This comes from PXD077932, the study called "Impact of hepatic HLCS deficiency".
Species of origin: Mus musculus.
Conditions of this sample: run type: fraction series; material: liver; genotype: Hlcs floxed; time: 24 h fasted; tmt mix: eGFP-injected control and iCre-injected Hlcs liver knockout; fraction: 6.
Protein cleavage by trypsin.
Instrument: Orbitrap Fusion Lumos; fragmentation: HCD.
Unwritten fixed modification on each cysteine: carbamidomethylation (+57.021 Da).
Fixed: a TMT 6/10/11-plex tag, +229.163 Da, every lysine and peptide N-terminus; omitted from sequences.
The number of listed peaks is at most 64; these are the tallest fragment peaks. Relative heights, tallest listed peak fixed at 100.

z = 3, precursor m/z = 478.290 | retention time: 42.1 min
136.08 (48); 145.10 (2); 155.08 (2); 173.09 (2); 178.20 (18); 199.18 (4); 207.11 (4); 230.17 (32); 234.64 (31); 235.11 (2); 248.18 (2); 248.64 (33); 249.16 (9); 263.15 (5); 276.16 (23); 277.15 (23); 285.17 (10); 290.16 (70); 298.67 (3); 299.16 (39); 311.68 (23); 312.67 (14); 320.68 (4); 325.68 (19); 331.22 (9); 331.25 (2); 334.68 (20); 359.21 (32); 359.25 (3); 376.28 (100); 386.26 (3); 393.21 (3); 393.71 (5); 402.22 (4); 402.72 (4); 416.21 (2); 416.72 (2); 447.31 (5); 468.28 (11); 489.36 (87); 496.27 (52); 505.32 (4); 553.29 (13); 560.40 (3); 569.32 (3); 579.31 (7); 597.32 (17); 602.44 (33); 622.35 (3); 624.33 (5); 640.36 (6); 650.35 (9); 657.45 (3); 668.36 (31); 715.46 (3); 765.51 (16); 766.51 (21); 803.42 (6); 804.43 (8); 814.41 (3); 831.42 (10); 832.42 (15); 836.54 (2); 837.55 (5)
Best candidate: EHTAYLIK
Match confidence: confident
Elemental formula: C61[13C]8H111N13[15N]2O17; Bonds covered: 7 of 7; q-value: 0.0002; Source protein: Cytochrome b-c1 complex subunit 1, mitochondrial (Uqcrc1, Q9CZ13); Protein's organism: Mus musculus; Neutral mass: 1431.848 Da; Stretches of unproven order: none
Explained peaks: 376.28 y1; 489.36 y2; 290.16 b3-H2O 2+; 496.27 b2; 136.08 imm Y; 299.16 b3 2+; 248.64 b2 2+; 602.44 y3; 230.17 tag ion; 359.21 b1; 668.36 b4; 334.68 b4 2+; 325.68 b4-H2O 2+; 597.32 b3; 765.51 y4; 468.28 a2; 831.42 b5; 650.35 b4-H2O; 331.22 a1; 579.31 b3-H2O; 803.42 a5; 640.36 a4; 207.11 internal AY-CO; 569.32 a3; 359.25 y1-NH3; 836.54 y5; 235.11 internal AY; 173.09 internal TA; 416.21 b5 2+; 145.10 internal TA-CO; 155.08 internal TA-H2O